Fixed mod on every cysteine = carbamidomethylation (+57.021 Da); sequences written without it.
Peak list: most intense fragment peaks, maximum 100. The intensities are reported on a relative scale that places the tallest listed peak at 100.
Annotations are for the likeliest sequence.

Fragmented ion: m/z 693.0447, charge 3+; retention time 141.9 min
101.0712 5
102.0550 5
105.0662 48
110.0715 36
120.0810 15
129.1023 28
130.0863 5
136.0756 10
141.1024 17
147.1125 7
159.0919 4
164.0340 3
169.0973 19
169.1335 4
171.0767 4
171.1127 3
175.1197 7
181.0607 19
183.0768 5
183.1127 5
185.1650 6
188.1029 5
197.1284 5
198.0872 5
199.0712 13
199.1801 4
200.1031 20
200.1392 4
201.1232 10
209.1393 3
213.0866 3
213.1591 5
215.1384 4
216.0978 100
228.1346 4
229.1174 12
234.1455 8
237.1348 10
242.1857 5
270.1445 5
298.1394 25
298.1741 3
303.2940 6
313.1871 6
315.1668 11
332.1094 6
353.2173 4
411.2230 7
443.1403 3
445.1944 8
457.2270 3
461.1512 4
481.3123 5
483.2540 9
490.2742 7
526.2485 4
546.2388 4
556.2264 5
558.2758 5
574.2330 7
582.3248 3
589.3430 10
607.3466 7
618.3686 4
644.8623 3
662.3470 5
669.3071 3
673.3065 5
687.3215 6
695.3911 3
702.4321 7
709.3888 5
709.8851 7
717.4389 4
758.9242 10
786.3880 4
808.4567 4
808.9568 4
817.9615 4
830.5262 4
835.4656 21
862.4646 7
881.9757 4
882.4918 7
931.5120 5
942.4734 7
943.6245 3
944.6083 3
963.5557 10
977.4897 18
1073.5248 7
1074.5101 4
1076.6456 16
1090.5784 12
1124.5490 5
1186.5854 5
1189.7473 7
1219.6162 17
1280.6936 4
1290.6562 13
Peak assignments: y4 = 483.2540 | y5 +V = 582.3248 | y8 +PGV = 835.4656 | y9 +K = 963.5557 | y10 +L = 1076.6456 | y11 +I = 1189.7473 | y16++ = 881.9757 | y17++ +V = 931.5120 | b2 +SQ = 216.0978 | b3 +V = 315.1668 | y2-H2O = 229.1174 | y15-H2O++ = 808.4567 | y15-NH3++ = 808.9568 | b2-H2O = 198.0872 | b2-NH3 = 199.0712 | b3-NH3 = 298.1394 | a2 = 188.1029 | internal-TDD = 332.1094 | internal-PGVV = 353.2173 | internal-VETD = 445.1944 | internal-DDLI = 457.2270 | internal-ETDD = 461.1512 | internal-PGVVH = 490.2742 | internal-PGVVHV = 589.3430 | immonium Q = 101.0712 | immonium E = 102.0550 | immonium H = 110.0715
First choice: SQVETDDLILKPGVVHVID [strong]
Mods: none
Formula: C92H153N23O31
Precursor mass error: +1.0 ppm
Share of listed intensity explained: 38%
Bonds covered: 8 of 18
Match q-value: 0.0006
Source protein: Aquaporin-4 (AQP4, P55087)
Residues: 285-303
Measured neutral mass: 2076.112 Da
Peptide ends: one end was not made by the enzyme
Residues whose order the peaks leave open: S1-Q2, E4-L8, P12-V14, H16-D19

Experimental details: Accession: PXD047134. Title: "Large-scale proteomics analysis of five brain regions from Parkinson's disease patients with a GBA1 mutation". The sample was prepared from Homo sapiens. Experimental condition: material: brain tissue; clinical group: idiopathic Parkinson's disease. For digestion, trypsin was used. The mass spectrometer used was Q Exactive HF, with HCD as the fragmentation method.